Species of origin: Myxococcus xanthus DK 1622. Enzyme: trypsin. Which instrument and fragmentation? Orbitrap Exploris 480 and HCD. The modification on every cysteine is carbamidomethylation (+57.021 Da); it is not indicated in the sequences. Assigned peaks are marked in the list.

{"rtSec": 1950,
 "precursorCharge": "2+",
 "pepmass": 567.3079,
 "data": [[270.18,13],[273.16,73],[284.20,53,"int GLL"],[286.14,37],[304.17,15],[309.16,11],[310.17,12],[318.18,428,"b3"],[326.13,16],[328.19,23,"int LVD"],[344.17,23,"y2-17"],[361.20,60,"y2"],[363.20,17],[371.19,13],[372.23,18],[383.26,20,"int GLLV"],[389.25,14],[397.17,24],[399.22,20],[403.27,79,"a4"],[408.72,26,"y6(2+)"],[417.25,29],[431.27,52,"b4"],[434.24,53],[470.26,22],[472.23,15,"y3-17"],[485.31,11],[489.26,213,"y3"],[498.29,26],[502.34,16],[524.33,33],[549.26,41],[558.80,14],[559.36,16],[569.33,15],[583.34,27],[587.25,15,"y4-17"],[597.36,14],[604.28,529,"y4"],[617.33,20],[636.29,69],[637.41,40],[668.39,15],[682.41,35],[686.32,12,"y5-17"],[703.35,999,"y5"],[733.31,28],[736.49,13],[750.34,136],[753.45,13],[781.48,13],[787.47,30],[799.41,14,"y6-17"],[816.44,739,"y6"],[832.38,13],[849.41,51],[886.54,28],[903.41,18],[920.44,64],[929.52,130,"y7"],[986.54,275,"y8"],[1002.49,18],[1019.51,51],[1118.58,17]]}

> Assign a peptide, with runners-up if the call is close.
FGLLVDQWR
Estimated confidence: 0.99
Close rivals: -

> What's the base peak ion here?
The ion y5 accounts for m/z 703.35: the last 5 residues (VDQWR), charge 1+.

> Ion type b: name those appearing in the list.
b3 and b4.

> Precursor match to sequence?
By calculation the m/z is 567.3087, which means an error of -1.5 ppm.

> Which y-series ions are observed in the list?
y2, y3, y4, y5, y6, y7 and y8.